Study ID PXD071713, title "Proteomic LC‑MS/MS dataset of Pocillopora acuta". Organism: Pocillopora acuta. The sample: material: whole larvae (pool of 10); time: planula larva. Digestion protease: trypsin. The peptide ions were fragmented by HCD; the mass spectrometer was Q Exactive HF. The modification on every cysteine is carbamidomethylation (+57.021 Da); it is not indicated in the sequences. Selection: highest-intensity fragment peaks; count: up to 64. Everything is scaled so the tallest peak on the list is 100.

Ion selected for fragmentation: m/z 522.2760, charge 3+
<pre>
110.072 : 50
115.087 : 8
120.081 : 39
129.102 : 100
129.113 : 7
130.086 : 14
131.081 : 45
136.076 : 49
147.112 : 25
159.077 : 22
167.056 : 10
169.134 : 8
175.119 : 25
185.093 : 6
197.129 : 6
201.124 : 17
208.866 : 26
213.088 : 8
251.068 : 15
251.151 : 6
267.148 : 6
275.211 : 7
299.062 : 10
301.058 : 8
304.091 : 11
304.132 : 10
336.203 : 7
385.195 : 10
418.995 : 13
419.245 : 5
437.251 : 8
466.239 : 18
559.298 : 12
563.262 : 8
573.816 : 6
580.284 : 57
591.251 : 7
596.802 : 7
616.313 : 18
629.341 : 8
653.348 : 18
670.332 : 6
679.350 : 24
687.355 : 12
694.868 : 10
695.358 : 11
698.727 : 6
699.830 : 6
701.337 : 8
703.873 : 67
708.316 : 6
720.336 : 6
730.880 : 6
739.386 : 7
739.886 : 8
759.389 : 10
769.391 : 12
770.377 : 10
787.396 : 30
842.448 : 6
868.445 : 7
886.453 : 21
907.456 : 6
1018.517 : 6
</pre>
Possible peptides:
- SATLREEVVNYQR | 99%
Modifications: none | Precursor mass error: +3.6 ppm | Share of listed intensity explained: 47% | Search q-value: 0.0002 | Protein match: Uncharacterized protein (pdam_00001018, A0A3M6T619) | Position in protein: 2572-2584 | Precursor neutral mass: 1563.806 Da
Assigned peaks:
| m/z | ion |
|---|---|
| 129.113 | immonium R |
| 131.081 | a2 |
| 136.076 | immonium Y |
| 159.077 | b2 |
| 175.119 | y1 |
| 385.195 | b7-H2O++ |
| 466.239 | y3 |
| 563.262 | y4-NH3 |
| 580.284 | y4 |
| 596.802 | y9++ |
| 653.348 | y10++ |
| 679.350 | y5 |
| 694.868 | y11-H2O++ |
| 695.358 | y11-NH3++ |
| 703.873 | y11++ |
| 730.880 | y12-NH3++ |
| 739.386 | y12++ |
| 739.886 | y12++ isotope |
| 769.391 | b7-H2O |
| 770.377 | b7-NH3 |
| 787.396 | b7 |
| 868.445 | b8-H2O |
| 886.453 | b8 |
| 907.456 | y7 |